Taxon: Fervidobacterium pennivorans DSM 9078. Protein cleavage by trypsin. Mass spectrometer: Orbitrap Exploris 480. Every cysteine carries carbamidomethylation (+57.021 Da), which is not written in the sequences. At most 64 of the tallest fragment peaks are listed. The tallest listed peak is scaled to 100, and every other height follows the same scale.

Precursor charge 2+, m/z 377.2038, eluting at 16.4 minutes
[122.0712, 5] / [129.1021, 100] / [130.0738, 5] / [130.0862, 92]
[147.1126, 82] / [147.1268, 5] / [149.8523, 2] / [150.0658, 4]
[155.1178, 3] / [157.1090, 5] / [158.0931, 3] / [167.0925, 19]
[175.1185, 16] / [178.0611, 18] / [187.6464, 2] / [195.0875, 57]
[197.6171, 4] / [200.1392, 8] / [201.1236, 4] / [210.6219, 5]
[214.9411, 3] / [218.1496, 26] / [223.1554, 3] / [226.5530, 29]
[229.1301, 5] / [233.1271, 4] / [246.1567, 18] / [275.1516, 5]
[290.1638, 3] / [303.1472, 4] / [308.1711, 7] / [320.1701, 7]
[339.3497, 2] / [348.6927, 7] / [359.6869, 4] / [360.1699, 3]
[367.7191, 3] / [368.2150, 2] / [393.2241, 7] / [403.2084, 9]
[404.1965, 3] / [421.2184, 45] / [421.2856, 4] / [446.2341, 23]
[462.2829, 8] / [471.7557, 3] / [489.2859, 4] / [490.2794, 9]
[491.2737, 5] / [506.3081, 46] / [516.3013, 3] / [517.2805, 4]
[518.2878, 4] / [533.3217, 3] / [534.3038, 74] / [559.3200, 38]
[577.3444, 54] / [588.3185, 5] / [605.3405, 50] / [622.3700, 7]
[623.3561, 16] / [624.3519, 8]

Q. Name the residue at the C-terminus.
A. Arginine [R].

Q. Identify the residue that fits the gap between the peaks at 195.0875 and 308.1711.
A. Gap of 113.0836 observed, consistent with residue mass 113.0841 for leucine or isoleucine (L/I).

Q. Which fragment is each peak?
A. y1 +R 175.1185 | y2 +A 246.1567 | y4 +AE 446.2341 | y5 +I 559.3200 | y6^2 +H 348.6927 | b2 +GH 195.0875 | b3 +I 308.1711 | y1-H2O 157.1090 | y1-NH3 158.0931 | y2-NH3 229.1301 | b3-H2O 290.1638 | a2 167.0925

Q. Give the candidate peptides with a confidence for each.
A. GHIAEAR [95%]

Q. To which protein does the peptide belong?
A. Pyridoxal 5'-phosphate synthase subunit PdxS (pdxS, H9UEX8), residues 84 to 90.

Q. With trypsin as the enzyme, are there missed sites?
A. There are none.

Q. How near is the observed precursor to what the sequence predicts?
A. Error in ppm: +0.1 (calculated m/z 377.2037).